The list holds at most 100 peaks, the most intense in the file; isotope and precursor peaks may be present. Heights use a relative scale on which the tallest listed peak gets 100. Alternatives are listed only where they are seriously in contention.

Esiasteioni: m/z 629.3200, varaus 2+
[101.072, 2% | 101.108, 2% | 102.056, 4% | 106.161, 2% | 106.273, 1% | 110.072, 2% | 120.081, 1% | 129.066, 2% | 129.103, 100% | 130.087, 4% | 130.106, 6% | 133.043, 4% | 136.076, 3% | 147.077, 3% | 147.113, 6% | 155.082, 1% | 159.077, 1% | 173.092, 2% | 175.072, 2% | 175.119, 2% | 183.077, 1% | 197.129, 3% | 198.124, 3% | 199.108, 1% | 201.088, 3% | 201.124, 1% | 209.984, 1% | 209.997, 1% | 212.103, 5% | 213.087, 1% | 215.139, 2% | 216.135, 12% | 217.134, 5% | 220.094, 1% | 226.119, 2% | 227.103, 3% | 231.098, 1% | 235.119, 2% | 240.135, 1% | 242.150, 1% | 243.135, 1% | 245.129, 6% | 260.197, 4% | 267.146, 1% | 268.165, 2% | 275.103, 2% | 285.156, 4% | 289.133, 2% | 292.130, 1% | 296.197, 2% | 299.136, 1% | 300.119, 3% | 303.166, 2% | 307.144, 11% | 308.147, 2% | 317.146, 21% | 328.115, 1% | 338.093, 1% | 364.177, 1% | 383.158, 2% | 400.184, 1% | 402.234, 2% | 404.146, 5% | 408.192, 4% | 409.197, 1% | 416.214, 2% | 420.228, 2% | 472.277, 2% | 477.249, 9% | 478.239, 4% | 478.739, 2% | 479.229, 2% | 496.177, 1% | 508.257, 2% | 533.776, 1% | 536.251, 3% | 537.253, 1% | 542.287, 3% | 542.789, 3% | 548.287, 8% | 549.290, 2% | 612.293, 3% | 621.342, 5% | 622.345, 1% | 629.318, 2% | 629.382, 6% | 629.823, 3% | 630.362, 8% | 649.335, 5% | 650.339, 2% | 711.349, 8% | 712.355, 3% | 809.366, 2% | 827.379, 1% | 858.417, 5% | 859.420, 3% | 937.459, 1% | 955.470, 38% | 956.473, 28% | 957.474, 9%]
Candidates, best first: {"SSKPFYAGLC(+57.02)K": "confident"}
Modifications: carbamidomethylation on C10
Formula: C57H88N14O16S
Precursor error: +2.5 ppm
Explained intensity: 66%
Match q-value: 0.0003
Protein match: Nucleoside diphosphate kinase (LOC116296968, A0A6P8I8H1)
Position in protein: 57-67
Termini: one end was not made by the enzyme
Fragment ions:
| m/z | ion |
|---|---|
| 129.103 | y1-H2O |
| 955.470 | y8 |
| 956.473 | y8 M+1 |
| 307.144 | y2 |
| 957.474 | y8 M+2 |
| 477.249 | y4 |
| 548.287 | y5 |
| 711.349 | y6 |
| 130.106 | y1-H2O M+1 |
| 147.113 | y1 |
| 649.335 | internal-PFYAGL |
| 858.417 | y7 |
| 478.239 | y8(2+) |
| 285.156 | b3-H2O |
| 133.043 | imm(C(cam)) |
| 408.192 | internal-PFY |
| 130.087 | y1-NH3 |
| 542.789 | y9(2+) M+1 |
| 542.287 | y9(2+) |
| 536.251 | internal-PFYAG |
| 859.420 | y7 M+1 |
| 712.355 | y6 M+1 |
| 136.076 | imm(Y) |
| 147.077 | a2 |
| 629.823 | prec(2+) M+1 |
| 479.229 | internal-PFYA |
| 420.228 | y3 |
| 549.290 | y5 M+1 |
| 478.739 | y8(2+) M+1 |
| 303.166 | b3 |
| 650.339 | internal-PFYAGL M+1 |
| 629.318 | prec(2+) |
| 175.072 | b2 |
| 101.108 | imm(K) |
| 308.147 | y2 M+1 |
| 289.133 | y2-H2O |
| 120.081 | imm(F) |
| 537.253 | internal-PFYAG M+1 |
| 409.197 | internal-PFY M+1 |
| 292.130 | internal-YAG |
| 242.150 | internal-AGL |
| 533.776 | y9-NH3(2+) |

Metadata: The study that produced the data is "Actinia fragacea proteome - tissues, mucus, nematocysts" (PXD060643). Taxonomy: Actinia fragacea. The digestion used trypsin. Instrument: Q Exactive HF, HCD.